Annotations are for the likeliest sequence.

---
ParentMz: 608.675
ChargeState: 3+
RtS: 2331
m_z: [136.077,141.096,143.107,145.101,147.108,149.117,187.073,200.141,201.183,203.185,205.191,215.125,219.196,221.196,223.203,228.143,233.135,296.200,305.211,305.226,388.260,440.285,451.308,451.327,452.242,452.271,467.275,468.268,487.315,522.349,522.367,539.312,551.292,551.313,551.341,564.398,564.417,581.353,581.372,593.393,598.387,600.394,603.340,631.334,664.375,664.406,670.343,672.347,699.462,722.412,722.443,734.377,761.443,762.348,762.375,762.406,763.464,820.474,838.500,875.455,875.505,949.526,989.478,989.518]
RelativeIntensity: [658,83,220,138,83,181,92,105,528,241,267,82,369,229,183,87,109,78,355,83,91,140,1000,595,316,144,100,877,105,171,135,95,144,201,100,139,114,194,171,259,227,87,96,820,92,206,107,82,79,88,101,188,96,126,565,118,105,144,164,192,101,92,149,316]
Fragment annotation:
ion	m/z
imm(Y)	136.077
cleaved tag	305.211
a1	440.285
y1	451.327
b1	468.268
y2	522.349
y3	593.393
a2	603.340
b2	631.334
y4	722.443
a3	734.377
b3	762.375
b4	875.455
b5	989.518
Plausible peptides: {"(itraq8)-YYMLNIEAAK(itraq8)": "near certain, 99%"}
Explained intensity: 39%
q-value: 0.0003
Protein: Sorting nexin 5 (SNX5, A0ABI7VXB1)
Protein positions: 423-432

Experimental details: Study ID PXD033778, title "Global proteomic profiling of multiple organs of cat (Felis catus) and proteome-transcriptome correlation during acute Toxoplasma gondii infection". The sample was prepared from Felis catus. Sample details: time: 7 days post-infection. The proteins were cleaved with trypsin. The peptides were measured on TripleTOF 5600.